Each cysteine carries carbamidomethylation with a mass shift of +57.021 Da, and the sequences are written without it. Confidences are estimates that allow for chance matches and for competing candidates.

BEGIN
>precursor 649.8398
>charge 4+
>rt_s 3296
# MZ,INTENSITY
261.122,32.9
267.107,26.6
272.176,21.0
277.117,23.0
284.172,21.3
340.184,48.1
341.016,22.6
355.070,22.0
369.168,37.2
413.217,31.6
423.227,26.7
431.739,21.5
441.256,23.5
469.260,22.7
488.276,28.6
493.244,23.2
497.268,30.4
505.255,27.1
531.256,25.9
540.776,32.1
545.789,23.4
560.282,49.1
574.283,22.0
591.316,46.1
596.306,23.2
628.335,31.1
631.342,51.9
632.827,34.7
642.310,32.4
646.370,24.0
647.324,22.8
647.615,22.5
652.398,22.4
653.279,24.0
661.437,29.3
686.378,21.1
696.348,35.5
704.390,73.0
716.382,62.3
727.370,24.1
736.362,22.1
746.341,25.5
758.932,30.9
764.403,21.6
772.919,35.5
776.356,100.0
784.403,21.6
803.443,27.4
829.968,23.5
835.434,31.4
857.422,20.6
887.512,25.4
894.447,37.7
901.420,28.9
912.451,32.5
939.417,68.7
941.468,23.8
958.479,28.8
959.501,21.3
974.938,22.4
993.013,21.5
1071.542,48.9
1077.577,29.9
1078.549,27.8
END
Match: KAVEYLMELKPEILYSEFEHK - confident
Mods: none
Mass error: +0.2 ppm
Explained intensity: 35%
Cleavages seen: 12 of 20
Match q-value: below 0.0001
Protein's organism: Arabidopsis thaliana
Precursor neutral mass: 2595.330 Da
Ions assigned:
y2 284.172
internal PEI 340.184
y3 413.217
y4 560.282
b5-NH3 574.283
b5 591.316
b6-H2O 686.378
y11^2 696.348
b6 704.390
b12^2 716.382
b13-NH3^2 764.403
b13^2 772.919
y6 776.356
b7 835.434
y7 939.417
b9 1077.577

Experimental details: The sample under study is from Arabidopsis thaliana. Sample conditions: extract: IgG bead affinity purification, in-gel tryptic digest. Digestion was done with trypsin. Tandem mass spectra were obtained on maXis.